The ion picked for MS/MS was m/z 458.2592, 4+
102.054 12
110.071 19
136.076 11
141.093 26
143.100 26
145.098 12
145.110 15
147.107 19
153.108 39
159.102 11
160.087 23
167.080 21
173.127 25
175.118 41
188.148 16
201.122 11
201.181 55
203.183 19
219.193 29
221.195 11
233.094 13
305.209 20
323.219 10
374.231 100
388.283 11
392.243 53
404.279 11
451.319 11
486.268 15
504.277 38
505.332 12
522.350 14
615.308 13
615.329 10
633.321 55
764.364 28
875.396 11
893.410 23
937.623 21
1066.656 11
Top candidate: [iTRAQ8plex]-SLK[iTRAQ8plex]EMEESIR - firm
Modifications: an iTRAQ 8-plex tag on the N-terminus and an iTRAQ 8-plex tag on K3 | Theoretical neutral mass: 1829.0178 Da | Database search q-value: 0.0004 | Organism: Mus musculus | Neutral mass: 1829.008 Da | Order not fixed by the main ion series: E7-I9
Fragment annotation: 633.321 [y5+]; 392.243 [b1+]; 175.118 [y1+]; 504.277 [y4+]; 764.364 [y6+]; 893.410 [y7+]; 937.623 [b3+]; 486.268 [y4-H2O+]; 615.308 [y5-H2O+]; 102.054 [imm(E)]; 505.332 [b2+]; 875.396 [y7-H2O+]; 1066.656 [b4+]

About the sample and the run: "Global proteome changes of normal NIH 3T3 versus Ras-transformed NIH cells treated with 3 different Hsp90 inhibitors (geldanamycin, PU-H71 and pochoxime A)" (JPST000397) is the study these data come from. Organism of origin: Mus musculus. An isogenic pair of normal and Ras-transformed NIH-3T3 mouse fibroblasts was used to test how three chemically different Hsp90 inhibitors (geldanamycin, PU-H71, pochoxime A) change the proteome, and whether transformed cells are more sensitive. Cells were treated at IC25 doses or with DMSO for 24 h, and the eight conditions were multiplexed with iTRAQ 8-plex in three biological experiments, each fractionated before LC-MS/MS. Experimental condition: material: cultured fibroblast cells; time: 24 h treatment; medium: DMEM with 10% fetal bovine serum; mixed in run: normal NIH-3T3 and Ras-transformed NIH-3T3 cells treated with vehicle (DMSO), geldanamycin, PU-H71 or pochoxime A. Proteins were cut into peptides with trypsin. Data acquired on TripleTOF 5600.